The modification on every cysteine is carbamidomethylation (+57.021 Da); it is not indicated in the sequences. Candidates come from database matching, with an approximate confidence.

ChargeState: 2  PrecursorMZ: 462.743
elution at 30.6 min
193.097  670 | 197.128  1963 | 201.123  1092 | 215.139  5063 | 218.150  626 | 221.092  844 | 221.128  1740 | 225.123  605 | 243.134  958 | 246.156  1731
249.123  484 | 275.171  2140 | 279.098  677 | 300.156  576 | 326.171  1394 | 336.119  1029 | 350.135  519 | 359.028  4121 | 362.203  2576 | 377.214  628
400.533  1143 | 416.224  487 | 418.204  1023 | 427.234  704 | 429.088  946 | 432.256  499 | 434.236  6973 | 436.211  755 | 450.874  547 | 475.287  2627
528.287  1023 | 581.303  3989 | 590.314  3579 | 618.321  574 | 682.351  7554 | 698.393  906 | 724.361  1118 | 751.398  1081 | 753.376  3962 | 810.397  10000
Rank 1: EITFGTTR, 98%
PTMs: none
Elemental formula: C40H65N11O14
Intensity explained: 35%
Bond coverage: 4 of 7
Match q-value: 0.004
Protein: T-complex protein 1 subunit epsilon (CTHT_0044220, G0S918)
Observed mass: 923.471 Da
Residues whose order the peaks leave open: E1-I2, T6-R8
Peak identities:
- 215.139: a2
- 225.123: b2-H2O
- 243.134: b2
- 326.171: b3-H2O
- 377.214: y3
- 416.224: y4-H2O
- 434.236: y4
- 581.303: y5
- 682.351: y6

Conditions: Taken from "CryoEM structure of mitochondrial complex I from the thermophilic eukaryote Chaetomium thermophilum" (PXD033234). The sample was prepared from Thermochaetoides thermophila. Conditions of this sample: material: purified mitochondrial complex I. Digested with trypsin. MS/MS on Orbitrap Fusion Lumos, fragmentation by HCD.